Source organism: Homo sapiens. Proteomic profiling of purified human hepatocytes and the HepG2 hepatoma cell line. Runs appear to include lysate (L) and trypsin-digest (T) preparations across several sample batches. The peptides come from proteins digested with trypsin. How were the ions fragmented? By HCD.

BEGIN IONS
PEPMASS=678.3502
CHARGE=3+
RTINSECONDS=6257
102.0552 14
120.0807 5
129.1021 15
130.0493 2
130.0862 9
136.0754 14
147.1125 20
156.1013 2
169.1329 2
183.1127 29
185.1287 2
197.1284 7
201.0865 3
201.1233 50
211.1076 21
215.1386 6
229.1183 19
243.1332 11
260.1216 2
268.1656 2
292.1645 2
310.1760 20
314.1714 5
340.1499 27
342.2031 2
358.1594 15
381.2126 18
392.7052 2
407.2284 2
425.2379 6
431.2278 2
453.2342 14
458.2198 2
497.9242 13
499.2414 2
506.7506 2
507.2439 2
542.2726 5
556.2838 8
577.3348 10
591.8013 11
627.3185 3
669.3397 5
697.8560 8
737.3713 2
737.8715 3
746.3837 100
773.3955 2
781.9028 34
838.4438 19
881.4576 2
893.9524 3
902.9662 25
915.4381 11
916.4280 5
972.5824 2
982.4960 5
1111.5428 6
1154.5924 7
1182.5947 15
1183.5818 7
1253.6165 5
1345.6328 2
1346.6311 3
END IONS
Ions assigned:
102.06,a1
129.10,y1-H2O
130.09,y1-NH3
136.08,Imm-Y
147.11,y1
169.13,int. PV-CO
185.13,int. LA
197.13,int. PV
201.12,a2
211.11,b2-H2O
215.14,int. EL-CO
229.12,b2
243.13,int. EL
268.17,int. PVA
292.16,y2-H2O
310.18,y2
314.17,int. ELA
340.15,b3-H2O
342.20,int. VEL
358.16,b3
381.21,y3
431.23,int. PVAY
453.23,b4-H2O
577.33,y5
697.86,y13++
737.37,y14-H2O++
737.87,y14-NH3++
746.38,y14++
773.40,y15-NH3++
781.90,y15++
838.44,y16++
893.95,y17-H2O++
902.97,y17++
Best candidate: EVELAPGASDRVTMPVAYK (0.99)
Elemental formula: C89H145N23O29S
Error: -0.6 ppm
Share of listed intensity explained: 74%
Backbone bonds with an ion: 9 of 18
From protein: Protein-glutamine gamma-glutamyltransferase K (TGM1, P22735)
Residues: 635-653